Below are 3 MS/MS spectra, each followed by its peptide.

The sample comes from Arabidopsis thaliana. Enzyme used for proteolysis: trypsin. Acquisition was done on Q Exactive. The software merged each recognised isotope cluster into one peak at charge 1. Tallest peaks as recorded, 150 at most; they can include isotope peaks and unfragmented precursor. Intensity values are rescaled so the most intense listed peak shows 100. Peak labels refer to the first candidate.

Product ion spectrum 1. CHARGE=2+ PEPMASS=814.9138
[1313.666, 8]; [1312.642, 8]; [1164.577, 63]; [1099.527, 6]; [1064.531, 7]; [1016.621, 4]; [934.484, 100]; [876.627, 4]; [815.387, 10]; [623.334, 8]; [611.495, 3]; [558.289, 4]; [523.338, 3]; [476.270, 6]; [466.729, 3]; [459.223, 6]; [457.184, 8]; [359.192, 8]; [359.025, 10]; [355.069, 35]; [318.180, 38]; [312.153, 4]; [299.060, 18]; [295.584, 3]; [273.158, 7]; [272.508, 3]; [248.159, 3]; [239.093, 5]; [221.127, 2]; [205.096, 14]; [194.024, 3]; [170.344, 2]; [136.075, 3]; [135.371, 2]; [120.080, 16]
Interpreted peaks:
- 248.159: y2 +TK
- 476.270: y4 +VE
- 623.334: y5 +F
- 934.484: y8 +PDV
- 1164.577: y10 +TE
- 205.096: b2 +FG
- 318.180: b3 +L
- 359.192: y3-H2O
- 312.153: int PDV
- 459.223: int PDVF
- 558.289: int PDVFV
- 120.080: imm(F)
Best match: FGLFTEPDVFVETK, 0.99
Chemical formula: C78H113N15O23
Residues whose order the peaks leave open: F1-G2, T5-E6, P7-V9, V11-E12, T13-K14

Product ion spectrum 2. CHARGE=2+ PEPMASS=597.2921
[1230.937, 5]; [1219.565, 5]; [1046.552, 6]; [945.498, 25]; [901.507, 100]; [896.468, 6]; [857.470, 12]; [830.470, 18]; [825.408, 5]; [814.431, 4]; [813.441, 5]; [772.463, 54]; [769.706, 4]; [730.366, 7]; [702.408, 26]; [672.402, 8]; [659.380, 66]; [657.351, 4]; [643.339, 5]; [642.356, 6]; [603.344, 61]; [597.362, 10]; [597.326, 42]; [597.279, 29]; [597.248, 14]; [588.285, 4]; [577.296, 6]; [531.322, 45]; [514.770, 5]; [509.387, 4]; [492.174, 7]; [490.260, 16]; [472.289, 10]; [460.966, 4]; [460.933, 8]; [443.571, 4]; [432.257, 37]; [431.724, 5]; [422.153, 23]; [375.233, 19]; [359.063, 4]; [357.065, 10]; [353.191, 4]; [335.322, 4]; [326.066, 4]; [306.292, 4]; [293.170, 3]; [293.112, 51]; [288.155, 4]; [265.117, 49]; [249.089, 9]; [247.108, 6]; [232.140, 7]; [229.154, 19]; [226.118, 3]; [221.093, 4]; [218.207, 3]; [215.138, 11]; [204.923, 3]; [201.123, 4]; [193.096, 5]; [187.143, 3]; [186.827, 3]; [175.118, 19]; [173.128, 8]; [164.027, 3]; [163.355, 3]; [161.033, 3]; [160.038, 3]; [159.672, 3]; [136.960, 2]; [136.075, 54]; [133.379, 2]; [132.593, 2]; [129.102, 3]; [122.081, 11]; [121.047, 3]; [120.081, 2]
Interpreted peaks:
- 175.118: y1 +R
- 375.233: y3 +SI
- 490.260: y4 +D
- 603.344: y5 +L
- 702.408: y6 +V
- 830.470: y7 +Q
- 945.498: y8 +D
- 1046.552: y9 +T
- 249.089: b2 +M[Oxidation]T
- 492.174: b4 +DQ
- 293.170: y5-H2O^2
- 813.441: y7-NH3
- 514.770: y9-H2O^2
- 221.093: a2
- 588.285: precursor-H2O^2
Best match: M[Oxidation]TDQVLDSIR, 0.90
Chemical formula: C48H84N14O19S
Residues whose order the peaks leave open: S8-I9

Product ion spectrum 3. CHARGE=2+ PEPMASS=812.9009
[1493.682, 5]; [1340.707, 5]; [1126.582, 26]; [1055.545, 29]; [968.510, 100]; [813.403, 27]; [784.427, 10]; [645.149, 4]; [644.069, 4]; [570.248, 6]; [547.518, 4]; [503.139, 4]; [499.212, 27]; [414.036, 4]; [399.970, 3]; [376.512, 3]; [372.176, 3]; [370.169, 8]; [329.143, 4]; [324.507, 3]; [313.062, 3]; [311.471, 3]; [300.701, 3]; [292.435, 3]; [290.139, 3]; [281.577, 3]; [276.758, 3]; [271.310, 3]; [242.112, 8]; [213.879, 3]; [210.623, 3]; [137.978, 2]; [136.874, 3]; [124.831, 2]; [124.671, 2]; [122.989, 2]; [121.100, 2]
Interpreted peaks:
- 784.427: y8
- 968.510: y10 +PS
- 1055.545: y11 +S
- 1126.582: y12 +A
- 242.112: b2 +[Acetyl]-AQ
- 370.169: b3 +Q
- 499.212: b4 +E
- 570.248: b5 +A
- 329.143: int QEA
Best match: [Acetyl]-AQQEASPSPGAEVVGR, 0.90
Chemical formula: C67H109N21O26
Residues whose order the peaks leave open: A1-Q2, P7-S8, P9-R16